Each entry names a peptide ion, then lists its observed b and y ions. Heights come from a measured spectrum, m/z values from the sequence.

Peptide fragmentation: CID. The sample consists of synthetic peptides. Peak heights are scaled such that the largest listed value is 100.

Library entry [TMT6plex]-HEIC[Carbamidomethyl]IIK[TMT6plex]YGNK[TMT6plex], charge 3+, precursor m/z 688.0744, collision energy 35
- 248.64 = 4 <b2++>
- 305.18 = 3 <b3++>
- 355.71 = 1 <y4++>
- 367.23 = 19 <b1>
- 376.28 = 65 <y1>
- 385.20 = 1 <b4++>
- 441.74 = 2 <b5++>
- 490.32 = 16 <y2>
- 496.27 = 49 <b2>
- 498.28 = 7 <b6++>
- 534.33 = 39 <y5++>
- 547.34 = 50 <y3>
- 590.88 = 28 <y6++>
- 609.36 = 34 <b3>
- 647.42 = 49 <y7++>
- 676.91 = 100 <b7++>
- 710.40 = 71 <y4>
- 727.43 = 57 <y8++>
- 758.44 = 58 <b8++>
- 769.39 = 19 <b4>
- 783.98 = 73 <y9++>
- 786.95 = 32 <b9++>
- 843.97 = 29 <b10++>
- 848.50 = 82 <y10++>
- 882.47 = 21 <b5>
- 995.55 = 15 <b6>
- 1067.66 = 19 <y5>
- 1180.75 = 11 <y6>
- 1293.83 = 3 <y7>
- 1352.81 = 1 <b7>
- 1453.86 = 2 <y8>
- 1566.94 = 3 <y9>
- 1695.99 = 2 <y10>

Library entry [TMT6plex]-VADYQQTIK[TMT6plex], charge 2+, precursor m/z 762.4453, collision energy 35
- 329.24 = 16 <b1>
- 376.28 = 34 <y1>
- 400.28 = 11 <b2>
- 489.36 = 11 <y2>
- 515.30 = 100 <b3>
- 590.41 = 19 <y3>
- 678.37 = 10 <b4>
- 718.47 = 13 <y4>
- 806.42 = 13 <b5>
- 846.52 = 8 <y5>
- 934.48 = 12 <b6>
- 1009.59 = 81 <y6>
- 1035.53 = 14 <b7>
- 1124.61 = 13 <y7>
- 1148.61 = 17 <b8>
- 1195.65 = 27 <y8>

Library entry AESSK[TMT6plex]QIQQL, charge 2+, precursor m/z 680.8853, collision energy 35
- 260.16 = 14 <y2>
- 288.12 = 1 <b3>
- 388.22 = 15 <y3>
- 430.74 = 2 <b6++>
- 487.28 = 9 <b7++>
- 493.81 = 2 <y6++>
- 501.30 = 7 <y4>
- 537.33 = 7 <y7++>
- 551.31 = 20 <b8++>
- 580.85 = 24 <y8++>
- 615.34 = 100 <b9++>
- 629.36 = 15 <y5>
- 645.37 = 4 <y9++>
- 732.41 = 23 <b5>
- 860.47 = 23 <b6>
- 973.55 = 88 <b7>
- 986.62 = 4 <y6>
- 1073.65 = 2 <y7>
- 1101.61 = 67 <b8>
- 1160.68 = 2 <y8>

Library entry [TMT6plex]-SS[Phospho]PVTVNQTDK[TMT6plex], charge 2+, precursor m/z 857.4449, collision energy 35
- 317.20 = 4 <b1>
- 376.28 = 46 <y1>
- 467.26 = 1 <y6++>
- 484.20 = 17 <b2>
- 491.30 = 3 <y2>
- 592.35 = 5 <y3>
- 680.32 = 10 <b4>
- 699.35 = 2 <y10++>
- 720.41 = 4 <y4>
- 781.37 = 3 <b5>
- 834.45 = 20 <y5>
- 933.52 = 10 <y6>
- 994.48 = 3 <b7>
- 1034.57 = 16 <y7>
- 1122.54 = 2 <b8>
- 1133.64 = 1 <y8>
- 1223.59 = 4 <b9>
- 1230.69 = 100 <y9>
- 1338.61 = 14 <b10>

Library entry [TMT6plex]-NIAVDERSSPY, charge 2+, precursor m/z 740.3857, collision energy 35
- 279.13 = 35 <y2>
- 344.21 = 91 <b1>
- 366.17 = 6 <y3>
- 453.20 = 1 <y4>
- 457.30 = 76 <b2>
- 512.24 = 1 <y9++>
- 514.29 = 27 <b7++>
- 528.33 = 100 <b3>
- 557.81 = 8 <b8++>
- 601.32 = 32 <b9++>
- 609.30 = 92 <y5>
- 627.40 = 77 <b4>
- 649.85 = 23 <b10++>
- 742.43 = 27 <b5>
- 853.37 = 19 <y7>
- 871.47 = 32 <b6>
- 952.44 = 16 <y8>
- 1023.47 = 62 <y9>
- 1027.57 = 2 <b7>
- 1114.61 = 1 <b8>
- 1136.56 = 24 <y10>
- 1201.64 = 7 <b9>

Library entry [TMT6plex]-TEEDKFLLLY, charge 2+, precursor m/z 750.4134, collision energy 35
- 295.17 = 8 <y2>
- 408.25 = 3 <y3>
- 456.27 = 2 <y7++>
- 520.79 = 1 <y8++>
- 521.33 = 2 <y4>
- 546.79 = 5 <b7++>
- 585.31 = 7 <y9++>
- 589.30 = 8 <b3>
- 603.33 = 74 <b8++>
- 659.88 = 100 <b9++>
- 668.40 = 4 <y5>
- 704.33 = 1 <b4>
- 832.42 = 4 <b5>
- 979.49 = 4 <b6>
- 1092.58 = 11 <b7>
- 1205.66 = 15 <b8>

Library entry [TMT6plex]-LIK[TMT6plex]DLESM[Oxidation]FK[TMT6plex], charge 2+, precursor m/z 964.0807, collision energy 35
- 343.25 = 15 <b1>
- 376.28 = 41 <y1>
- 456.34 = 9 <b2>
- 521.36 = 1 <b5++>
- 523.34 = 16 <y2>
- 585.88 = 4 <b6++>
- 629.39 = 1 <b7++>
- 670.38 = 4 <y3>
- 702.91 = 2 <b8++>
- 736.42 = 4 <y8++>
- 757.41 = 19 <y4>
- 776.45 = 16 <b9++>
- 792.96 = 40 <y9++>
- 813.60 = 23 <b3>
- 886.45 = 57 <y5>
- 928.62 = 100 <b4>
- 999.54 = 37 <y6>
- 1041.71 = 11 <b5>
- 1114.57 = 12 <y7>
- 1170.75 = 46 <b6>
- 1257.78 = 7 <b7>
- 1404.82 = 4 <b8>
- 1471.82 = 6 <y8>
- 1551.89 = 26 <b9>
- 1584.91 = 16 <y9>

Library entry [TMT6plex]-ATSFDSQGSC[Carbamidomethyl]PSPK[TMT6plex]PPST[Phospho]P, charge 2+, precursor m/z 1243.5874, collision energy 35
- 384.12 = 22 <y3>
- 402.26 = 9 <b2>
- 481.17 = 4 <y4>
- 489.29 = 2 <b3>
- 578.22 = 65 <y5>
- 636.36 = 6 <b4>
- 688.83 = 2 <y10++>
- 732.34 = 2 <y11++>
- 751.38 = 58 <b5>
- 838.41 = 4 <b6>
- 868.40 = 2 <y14++>
- 925.91 = 2 <y15++>
- 935.48 = 5 <y6>
- 954.98 = 81 <b14++>
- 966.47 = 9 <b7>
- 999.45 = 1 <y16++>
- 1003.51 = 7 <b15++>
- 1023.49 = 6 <b8>
- 1032.53 = 40 <y7>
- 1042.96 = 4 <y17++>
- 1052.03 = 3 <b16++>
- 1093.49 = 3 <y18++>
- 1095.55 = 9 <b17++>
- 1110.53 = 14 <b9>
- 1119.56 = 14 <y8>
- 1186.06 = 100 <b18++>
- 1216.62 = 92 <y9>
- 1270.56 = 12 <b10>
- 1367.61 = 2 <b11>
- 1376.65 = 14 <y10>
- 1454.64 = 6 <b12>
- 1463.68 = 7 <y11>
- 1520.70 = 21 <y12>
- 1551.69 = 4 <b13>
- 1648.76 = 5 <y13>
- 1735.79 = 52 <y14>
- 1850.82 = 7 <y15>
- 1908.95 = 48 <b14>
- 1997.89 = 4 <y16>

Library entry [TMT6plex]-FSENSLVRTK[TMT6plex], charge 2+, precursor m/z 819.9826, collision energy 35
- 376.28 = 54 <y1>
- 377.24 = 58 <b1>
- 423.29 = 4 <y5++>
- 464.27 = 38 <b2>
- 466.81 = 12 <y6++>
- 477.32 = 58 <y2>
- 523.83 = 79 <y7++>
- 581.82 = 33 <b8++>
- 588.35 = 8 <y8++>
- 593.31 = 75 <b3>
- 631.87 = 38 <y9++>
- 632.35 = 4 <b9++>
- 633.42 = 46 <y3>
- 707.36 = 50 <b4>
- 732.49 = 75 <y4>
- 794.39 = 42 <b5>
- 845.58 = 29 <y5>
- 907.47 = 46 <b6>
- 932.61 = 71 <y6>
- 1006.54 = 58 <b7>
- 1046.65 = 92 <y7>
- 1162.64 = 33 <b8>
- 1175.69 = 29 <y8>
- 1262.73 = 100 <y9>
- 1263.69 = 62 <b9>